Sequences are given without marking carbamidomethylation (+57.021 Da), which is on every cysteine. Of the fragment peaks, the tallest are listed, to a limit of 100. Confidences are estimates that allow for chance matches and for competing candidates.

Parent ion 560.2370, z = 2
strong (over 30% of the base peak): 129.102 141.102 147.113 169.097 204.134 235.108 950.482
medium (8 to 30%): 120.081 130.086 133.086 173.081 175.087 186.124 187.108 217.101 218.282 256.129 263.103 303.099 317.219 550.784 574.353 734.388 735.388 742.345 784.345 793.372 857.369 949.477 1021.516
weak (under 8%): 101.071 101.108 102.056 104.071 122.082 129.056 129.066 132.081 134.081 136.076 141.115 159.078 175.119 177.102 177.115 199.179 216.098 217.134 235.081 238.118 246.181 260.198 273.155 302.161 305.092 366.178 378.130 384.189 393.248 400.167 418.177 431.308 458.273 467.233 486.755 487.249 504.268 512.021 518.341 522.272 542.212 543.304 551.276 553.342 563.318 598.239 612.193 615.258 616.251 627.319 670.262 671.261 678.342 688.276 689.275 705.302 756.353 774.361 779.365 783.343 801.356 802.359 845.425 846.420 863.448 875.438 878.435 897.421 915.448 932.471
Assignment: DFDDSM[+15.9949]FVK (99%)
PTMs: oxidation on M6 | Precursor error: +0.4 ppm | Explained intensity: 26% | Backbone bonds with an ion: 6 of 8 | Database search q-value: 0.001 | Protein's organism: Homo sapiens | Residues whose order the peaks leave open: D1-F2, S5-M6
Ions assigned:
  101.108 Imm-K
  120.081 Imm-F
  129.102 y1-H2O
  130.086 y1-NH3
  147.113 y1
  235.108 a2
  246.181 y2
  263.103 b2
  378.130 b3
  393.248 y3
  522.272 y4-H2O
  563.318 y5-CH4SO
  627.319 y5
  678.342 y6-CH4SO
  742.345 y6
  793.372 y7-CH4SO
  857.369 y7

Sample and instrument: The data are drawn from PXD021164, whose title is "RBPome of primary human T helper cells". The analysed material came from Homo sapiens. The sample: material: induced regulatory CD4+ T cells; treatment: UV crosslinking; extract: oligo-dT RNA interactome capture eluate, RNase treated. The peptides result from digestion with trypsin. The instrument in this experiment was Q Exactive HF; ions were fragmented by HCD.